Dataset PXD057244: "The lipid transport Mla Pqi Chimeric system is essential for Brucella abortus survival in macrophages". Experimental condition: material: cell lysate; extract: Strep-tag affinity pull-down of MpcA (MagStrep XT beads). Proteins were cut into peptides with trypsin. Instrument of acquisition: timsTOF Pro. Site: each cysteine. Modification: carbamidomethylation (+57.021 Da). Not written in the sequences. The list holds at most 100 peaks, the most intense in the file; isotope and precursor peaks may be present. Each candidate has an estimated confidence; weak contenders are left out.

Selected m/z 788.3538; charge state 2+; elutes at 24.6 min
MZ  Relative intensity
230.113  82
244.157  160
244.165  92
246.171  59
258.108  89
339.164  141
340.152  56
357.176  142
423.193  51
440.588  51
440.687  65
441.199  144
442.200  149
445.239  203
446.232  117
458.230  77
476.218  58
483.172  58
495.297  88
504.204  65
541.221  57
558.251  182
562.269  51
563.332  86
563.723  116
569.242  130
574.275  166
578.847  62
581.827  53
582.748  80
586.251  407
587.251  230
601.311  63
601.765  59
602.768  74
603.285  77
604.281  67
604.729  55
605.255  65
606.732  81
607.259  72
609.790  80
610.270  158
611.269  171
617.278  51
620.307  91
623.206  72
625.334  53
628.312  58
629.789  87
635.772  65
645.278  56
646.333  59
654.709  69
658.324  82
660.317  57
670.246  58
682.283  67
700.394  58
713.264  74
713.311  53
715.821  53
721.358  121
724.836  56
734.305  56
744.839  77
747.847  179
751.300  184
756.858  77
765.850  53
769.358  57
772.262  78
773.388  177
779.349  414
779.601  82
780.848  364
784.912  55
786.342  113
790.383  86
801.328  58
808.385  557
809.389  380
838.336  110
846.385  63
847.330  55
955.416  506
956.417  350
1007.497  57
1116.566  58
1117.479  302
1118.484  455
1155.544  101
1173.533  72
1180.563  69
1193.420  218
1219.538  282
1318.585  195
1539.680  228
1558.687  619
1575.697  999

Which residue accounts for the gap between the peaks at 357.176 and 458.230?
A residue mass of 101.048, that of threonine (T), matches the observed gap of 101.054.

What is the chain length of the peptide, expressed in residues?
Its length is 14 residues.

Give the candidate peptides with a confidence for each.
QEVTYM[Oxidation]SFEGGSPK, probability 0.99

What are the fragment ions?
y2 +PK 244.17
y5 +GGS 445.24
y6 +E 574.28
y7 +F 721.36
y8 +S 808.39
y9 +M[Oxidation] 955.42
y10 +Y 1118.48
y11 +T 1219.54
y11^2 610.27
y12 +V 1318.59
b2 +QE 258.11
b3 +V 357.18
b4 +T 458.23
y8-18 790.38
y11-17^2 601.77
y13-17^2 715.82
b3-18 339.16
b3-17 340.15
b4-17 441.20
b5-18 603.29
b6-17 751.30
b7-17 838.34
a2 230.11
p-18^2 779.35
p 1575.70
y8 isotope 809.39
y9 isotope 956.42

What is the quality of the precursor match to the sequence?
The calculated value is m/z 788.3534, and the resulting error is +0.5 ppm.

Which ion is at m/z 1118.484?
m/z 1118.484 corresponds to y10, i.e. the last 10 residues (YMSFEGGSPK), charge 1+.

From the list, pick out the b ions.
b2, b3 and b4.

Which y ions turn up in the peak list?
y2, y5, y6, y7, y8, y9, y10, y11 and y12.